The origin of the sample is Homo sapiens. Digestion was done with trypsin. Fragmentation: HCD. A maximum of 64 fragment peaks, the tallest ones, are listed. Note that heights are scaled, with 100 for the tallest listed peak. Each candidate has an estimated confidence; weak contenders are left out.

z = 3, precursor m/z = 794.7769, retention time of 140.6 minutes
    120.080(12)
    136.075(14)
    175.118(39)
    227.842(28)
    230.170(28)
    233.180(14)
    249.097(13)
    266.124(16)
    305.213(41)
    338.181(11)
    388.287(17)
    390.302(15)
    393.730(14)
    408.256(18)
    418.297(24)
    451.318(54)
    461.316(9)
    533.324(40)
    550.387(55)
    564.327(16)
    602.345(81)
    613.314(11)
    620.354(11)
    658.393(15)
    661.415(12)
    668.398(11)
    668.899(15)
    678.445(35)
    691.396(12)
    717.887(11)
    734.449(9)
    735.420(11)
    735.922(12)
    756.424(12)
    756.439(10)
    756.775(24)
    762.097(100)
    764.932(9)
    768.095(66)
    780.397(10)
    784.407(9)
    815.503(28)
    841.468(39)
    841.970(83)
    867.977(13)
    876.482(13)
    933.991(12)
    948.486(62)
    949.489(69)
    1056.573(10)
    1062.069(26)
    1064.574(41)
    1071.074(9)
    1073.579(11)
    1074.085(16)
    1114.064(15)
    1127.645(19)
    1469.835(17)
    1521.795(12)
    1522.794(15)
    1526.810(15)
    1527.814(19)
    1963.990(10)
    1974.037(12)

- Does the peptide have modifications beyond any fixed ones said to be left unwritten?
  Yes, a TMTpro tag on the N-terminus, phosphorylation on S3 and a TMTpro tag on K14.

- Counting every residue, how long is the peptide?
  It has 14 residues.

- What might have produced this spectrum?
  (tmtpro)-RQS(ph)QLIDTLQHQVK(tmtpro)
Probability: 99%

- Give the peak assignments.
  305.213 -> intact tag, 393.730 -> b4-H3PO4^2, 408.256 -> y4^2, 451.318 -> y1, 461.316 -> b1, 550.387 -> y2, 564.327 -> b7-H3PO4^2, 613.314 -> b7^2, 658.393 -> b3-H3PO4, 661.415 -> y3-NH3, 678.445 -> y3, 735.420 -> b10-H3PO4^2, 735.922 -> b10-H3PO4^2 M+1, 784.407 -> b10^2, 815.503 -> y4, 867.977 -> b12-H3PO4^2, 1127.645 -> b7-H3PO4, 1469.835 -> b10-H3PO4

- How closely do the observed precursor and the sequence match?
  The mass error is +0.5 ppm, as the calculated m/z is 794.7765.